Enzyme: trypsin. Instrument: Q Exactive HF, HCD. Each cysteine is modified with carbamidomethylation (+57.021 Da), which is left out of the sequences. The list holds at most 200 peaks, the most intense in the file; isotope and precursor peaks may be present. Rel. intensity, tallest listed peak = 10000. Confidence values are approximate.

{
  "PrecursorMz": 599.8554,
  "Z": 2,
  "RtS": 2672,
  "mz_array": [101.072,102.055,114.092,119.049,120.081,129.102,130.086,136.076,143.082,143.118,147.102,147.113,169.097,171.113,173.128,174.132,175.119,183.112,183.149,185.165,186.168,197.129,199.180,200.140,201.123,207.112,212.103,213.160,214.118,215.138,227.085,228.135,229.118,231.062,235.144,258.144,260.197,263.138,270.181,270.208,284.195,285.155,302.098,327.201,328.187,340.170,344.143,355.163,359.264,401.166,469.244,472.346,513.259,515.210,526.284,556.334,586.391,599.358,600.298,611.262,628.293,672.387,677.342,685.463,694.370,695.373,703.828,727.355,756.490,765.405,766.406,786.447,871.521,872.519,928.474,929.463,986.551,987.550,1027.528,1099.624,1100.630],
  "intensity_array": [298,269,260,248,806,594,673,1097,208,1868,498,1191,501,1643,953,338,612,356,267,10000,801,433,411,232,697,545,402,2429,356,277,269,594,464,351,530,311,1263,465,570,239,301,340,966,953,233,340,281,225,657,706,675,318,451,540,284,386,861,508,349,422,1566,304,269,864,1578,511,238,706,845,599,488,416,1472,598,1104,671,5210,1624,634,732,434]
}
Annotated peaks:
| m/z | ion |
|---|---|
| 147.113 | y1 +K |
| 260.197 | y2 +L |
| 359.264 | y3 +V |
| 472.346 | y4 +L |
| 586.391 | y5 +N |
| 685.463 | y6 +V |
| 756.490 | y7 +A |
| 871.521 | y8 +D |
| 986.551 | y9 +D |
| 1099.624 | y10 +L |
| 213.160 | b2 +VL |
| 328.187 | b3 +D |
| 727.355 | b7 |
| 129.102 | y1-H2O |
| 130.086 | y1-NH3 |
| 185.165 | a2 |
| 143.118 | AV-CO internal |
| 171.113 | AV internal |
| 200.140 | NL-CO internal |
| 201.123 | LD-CO internal |
| 214.118 | VN internal |
| 228.135 | NL internal |
| 229.118 | LD internal |
| 231.062 | DD internal |
| 285.155 | AVN internal |
| 302.098 | DDA internal |
| 327.201 | VNL internal |
| 344.143 | LDD internal |
| 401.166 | DDAV internal |
| 186.168 | a2 isotope |
| 872.519 | y8 isotope |
| 987.550 | y9 isotope |
| 1100.630 | y10 isotope |
Ranking:
* VLDDAVNLVLK, 0.99
Modified residues: none
Chemical formula: C54H95N13O17
Precursor error: -0.5 ppm
Matched intensity: 63%
Bonds covered: 10 of 10
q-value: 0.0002
Peptide ends: one end was not made by the enzyme
Residues whose order the peaks leave open: none